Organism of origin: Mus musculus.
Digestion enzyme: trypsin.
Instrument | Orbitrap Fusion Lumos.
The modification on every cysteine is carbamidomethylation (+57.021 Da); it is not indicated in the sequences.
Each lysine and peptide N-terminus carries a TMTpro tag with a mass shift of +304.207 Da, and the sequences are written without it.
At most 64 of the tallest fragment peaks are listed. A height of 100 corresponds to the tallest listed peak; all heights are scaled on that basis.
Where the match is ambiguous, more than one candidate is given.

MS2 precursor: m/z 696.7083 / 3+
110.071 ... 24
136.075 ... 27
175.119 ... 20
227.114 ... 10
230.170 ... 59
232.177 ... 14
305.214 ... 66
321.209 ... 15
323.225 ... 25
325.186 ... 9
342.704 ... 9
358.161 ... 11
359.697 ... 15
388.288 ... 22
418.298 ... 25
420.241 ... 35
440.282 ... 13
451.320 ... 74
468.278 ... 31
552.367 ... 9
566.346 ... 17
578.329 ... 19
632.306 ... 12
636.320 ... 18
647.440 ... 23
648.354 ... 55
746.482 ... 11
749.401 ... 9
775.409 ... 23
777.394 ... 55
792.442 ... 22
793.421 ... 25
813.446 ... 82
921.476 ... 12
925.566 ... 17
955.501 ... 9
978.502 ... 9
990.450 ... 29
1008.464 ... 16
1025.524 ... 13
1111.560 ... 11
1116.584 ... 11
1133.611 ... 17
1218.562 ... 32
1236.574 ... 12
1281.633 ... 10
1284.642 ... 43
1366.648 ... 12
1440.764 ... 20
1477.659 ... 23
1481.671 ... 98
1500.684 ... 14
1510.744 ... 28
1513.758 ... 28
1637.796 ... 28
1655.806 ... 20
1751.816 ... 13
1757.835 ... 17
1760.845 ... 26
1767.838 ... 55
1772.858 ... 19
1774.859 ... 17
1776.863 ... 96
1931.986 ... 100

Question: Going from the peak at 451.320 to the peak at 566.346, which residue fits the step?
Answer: The gap comes to 115.026. The residue that fits is aspartate (D), residue mass 115.027.

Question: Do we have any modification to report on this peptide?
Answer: No, none to report.

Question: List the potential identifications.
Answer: DLDELSRYPEDK
Assignment confidence: confident, 99%

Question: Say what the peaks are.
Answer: 451.320 y1, 566.346 y2, 792.442 y4, 955.501 y5, 1440.764 y9, 420.241 b1, 648.354 b3, 777.394 b4, 1133.611 b7, 1637.796 b11, 775.409 y4-NH3, 1116.584 b7-NH3, 749.401 a4, 358.161 int. LDE, 136.075 Y immonium, 305.214 intact tag

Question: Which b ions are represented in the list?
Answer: b1, b3, b4, b7 and b11.